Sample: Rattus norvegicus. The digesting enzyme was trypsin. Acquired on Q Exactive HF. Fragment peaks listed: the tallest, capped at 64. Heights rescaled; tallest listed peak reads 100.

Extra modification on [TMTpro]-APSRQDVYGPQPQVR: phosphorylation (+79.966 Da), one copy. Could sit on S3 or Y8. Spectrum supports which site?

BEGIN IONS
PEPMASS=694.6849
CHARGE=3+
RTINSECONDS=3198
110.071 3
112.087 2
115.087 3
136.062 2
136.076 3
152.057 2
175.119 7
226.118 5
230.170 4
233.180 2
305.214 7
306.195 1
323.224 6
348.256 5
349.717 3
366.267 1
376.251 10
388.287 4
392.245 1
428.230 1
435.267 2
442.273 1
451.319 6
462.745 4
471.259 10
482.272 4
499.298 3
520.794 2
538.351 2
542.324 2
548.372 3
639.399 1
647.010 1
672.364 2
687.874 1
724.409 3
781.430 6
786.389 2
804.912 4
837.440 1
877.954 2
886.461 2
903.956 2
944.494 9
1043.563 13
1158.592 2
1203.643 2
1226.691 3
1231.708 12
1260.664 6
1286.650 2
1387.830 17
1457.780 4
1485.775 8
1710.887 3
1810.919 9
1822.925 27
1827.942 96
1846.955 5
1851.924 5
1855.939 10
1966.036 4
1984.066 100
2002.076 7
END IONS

The modification is on S3: [TMTpro]-APS[Phospho]RQDVYGPQPQVR. ion(s): y8 at 944.494, y9 at 1043.563 and y11 at 1286.650 | fits: S3 | does not fit: Y8.

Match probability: 99%
Marked peaks: 112.087: imm(R-NH3), 136.076: imm(Y), 175.119: y1, 305.214: whole tag, 348.256: a1, 349.717: b4-H3PO4 2+, 376.251: b1, 471.259: b6-H3PO4 2+, 482.272: y4-NH3, 499.298: y4, 520.794: b7-H3PO4 2+, 542.324: b3-H3PO4, 724.409: y6, 781.430: y7, 804.912: y14-H3PO4 2+, 944.494: y8, 1043.563: y9, 1158.592: y10, 1203.643: b8-H3PO4, 1260.664: b9-H3PO4, 1286.650: y11, 1485.775: b11-H3PO4, 1710.887: b13-H3PO4